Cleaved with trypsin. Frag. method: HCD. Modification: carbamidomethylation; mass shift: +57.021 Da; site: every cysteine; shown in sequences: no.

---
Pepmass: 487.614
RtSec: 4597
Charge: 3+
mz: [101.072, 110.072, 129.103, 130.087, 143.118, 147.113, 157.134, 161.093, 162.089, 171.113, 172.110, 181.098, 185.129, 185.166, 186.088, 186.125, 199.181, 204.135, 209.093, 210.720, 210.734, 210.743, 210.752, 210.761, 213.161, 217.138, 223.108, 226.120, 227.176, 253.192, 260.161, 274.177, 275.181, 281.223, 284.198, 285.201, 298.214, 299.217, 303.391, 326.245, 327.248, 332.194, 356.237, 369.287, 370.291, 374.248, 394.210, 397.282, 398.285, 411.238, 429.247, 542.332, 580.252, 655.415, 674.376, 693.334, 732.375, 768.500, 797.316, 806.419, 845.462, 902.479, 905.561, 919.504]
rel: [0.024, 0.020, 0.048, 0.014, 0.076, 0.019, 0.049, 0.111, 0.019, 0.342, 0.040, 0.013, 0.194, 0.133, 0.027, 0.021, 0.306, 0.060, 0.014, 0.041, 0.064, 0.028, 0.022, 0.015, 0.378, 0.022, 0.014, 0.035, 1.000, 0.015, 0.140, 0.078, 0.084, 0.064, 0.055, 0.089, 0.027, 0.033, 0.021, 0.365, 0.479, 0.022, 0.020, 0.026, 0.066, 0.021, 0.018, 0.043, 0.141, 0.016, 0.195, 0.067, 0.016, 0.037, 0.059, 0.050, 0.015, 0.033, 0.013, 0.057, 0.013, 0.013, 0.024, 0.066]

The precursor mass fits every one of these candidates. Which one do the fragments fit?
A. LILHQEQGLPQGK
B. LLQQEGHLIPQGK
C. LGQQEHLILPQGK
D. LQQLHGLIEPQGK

C
Matched b and y ions per candidate: 8 for A, 10 for B, 13 for C and 5 for D.

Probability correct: 0.99
Annotated peaks: 101.072 is Q immonium, 110.072 is H immonium, 129.103 is y1-H2O, 130.087 is y1-NH3, 143.118 is a2, 147.113 is y1, 171.113 is b2, 186.125 is y2-H2O, 204.135 is y2, 332.194 is y3, 411.238 is y4-H2O, 429.247 is y4, 542.332 is y5, 655.415 is y6, 674.376 is y12²⁺, 693.334 is b6, 768.500 is y7, 806.419 is b7, 902.479 is b8-NH3, 905.561 is y8, 919.504 is b8